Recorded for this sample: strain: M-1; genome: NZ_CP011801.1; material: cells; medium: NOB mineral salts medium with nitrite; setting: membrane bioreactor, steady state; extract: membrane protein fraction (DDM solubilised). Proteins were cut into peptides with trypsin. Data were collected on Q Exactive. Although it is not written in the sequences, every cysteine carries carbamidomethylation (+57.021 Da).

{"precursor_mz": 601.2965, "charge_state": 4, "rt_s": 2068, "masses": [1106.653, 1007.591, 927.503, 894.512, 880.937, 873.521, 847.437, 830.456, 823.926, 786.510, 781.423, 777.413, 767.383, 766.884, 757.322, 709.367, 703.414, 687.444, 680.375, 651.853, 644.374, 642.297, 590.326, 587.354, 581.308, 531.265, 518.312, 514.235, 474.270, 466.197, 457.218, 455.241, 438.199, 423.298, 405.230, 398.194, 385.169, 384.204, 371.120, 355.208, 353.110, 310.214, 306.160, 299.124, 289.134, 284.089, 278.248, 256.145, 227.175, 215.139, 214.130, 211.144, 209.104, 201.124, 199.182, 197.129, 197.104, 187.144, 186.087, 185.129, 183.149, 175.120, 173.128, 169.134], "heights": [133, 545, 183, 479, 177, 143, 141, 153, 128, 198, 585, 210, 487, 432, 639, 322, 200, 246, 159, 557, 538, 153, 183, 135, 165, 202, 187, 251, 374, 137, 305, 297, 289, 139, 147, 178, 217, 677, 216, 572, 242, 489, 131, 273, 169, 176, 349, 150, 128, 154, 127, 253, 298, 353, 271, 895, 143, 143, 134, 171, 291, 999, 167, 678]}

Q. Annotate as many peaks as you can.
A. y1 175.120 | b2-NH3 197.104 | b2 214.130 | y2-NH3 289.134 | y2 306.160 | y3 405.230 | b4 457.218 | b5 514.235 | y4 518.312 | b6 642.297 | y10^2 651.853 | y11^2 709.367 | b7 757.322 | y12^2 766.884 | y12^2 isotope 767.383 | y7 847.437 | y14^2 880.937

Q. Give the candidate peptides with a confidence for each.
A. GRQDGQDLDDWLRAEEIVMR
Posterior probability: 99%
Lower-ranked matches: n/a

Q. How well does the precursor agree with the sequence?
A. The mass error is +5.2 ppm, as the calculated m/z is 601.2934.